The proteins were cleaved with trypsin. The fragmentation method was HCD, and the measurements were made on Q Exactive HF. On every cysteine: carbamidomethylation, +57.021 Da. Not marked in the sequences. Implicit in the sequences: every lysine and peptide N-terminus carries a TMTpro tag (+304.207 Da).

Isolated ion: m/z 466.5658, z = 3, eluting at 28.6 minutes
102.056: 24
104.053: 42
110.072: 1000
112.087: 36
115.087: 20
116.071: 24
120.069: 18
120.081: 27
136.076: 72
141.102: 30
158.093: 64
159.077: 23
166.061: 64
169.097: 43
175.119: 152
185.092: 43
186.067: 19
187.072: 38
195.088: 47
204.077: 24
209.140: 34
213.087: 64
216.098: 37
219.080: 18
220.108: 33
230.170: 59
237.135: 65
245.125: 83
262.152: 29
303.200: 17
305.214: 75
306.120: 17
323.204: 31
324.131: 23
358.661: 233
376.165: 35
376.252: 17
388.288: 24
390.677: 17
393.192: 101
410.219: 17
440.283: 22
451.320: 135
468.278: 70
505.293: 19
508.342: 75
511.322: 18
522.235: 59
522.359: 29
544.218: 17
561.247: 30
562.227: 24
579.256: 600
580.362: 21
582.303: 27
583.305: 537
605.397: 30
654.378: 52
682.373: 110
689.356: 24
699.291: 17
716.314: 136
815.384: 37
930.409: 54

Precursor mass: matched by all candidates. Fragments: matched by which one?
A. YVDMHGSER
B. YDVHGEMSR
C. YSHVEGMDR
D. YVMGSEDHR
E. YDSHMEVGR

Answer: B
Count of matched b and y ions: 6 for A, 13 for B, 3 for C, 3 for D and 5 for E.

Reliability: 99%
Fragment matches: 102.056 imm(E), 104.053 imm(M), 110.072 imm(H), 112.087 imm(R-NH3), 136.076 imm(Y), 158.093 y1-NH3, 159.077 GE-CO internal, 175.119 y1, 187.072 GE internal, 195.088 HG internal, 209.140 VH-CO internal, 219.080 MS internal, 237.135 VH internal, 245.125 y2-NH3, 262.152 y2, 305.214 intact tag, 306.120 HGE-H2O internal, 324.131 HGE internal, 358.661 y6(2+), 376.165 y3-NH3, 393.192 y3, 410.219 b4(2+), 440.283 a1, 468.278 b1, 522.235 y4, 561.247 y5-H2O, 562.227 y5-NH3, 579.256 y5, 583.305 b2, 654.378 a3, 682.373 b3, 699.291 y6-NH3, 716.314 y6, 815.384 y7, 930.409 y8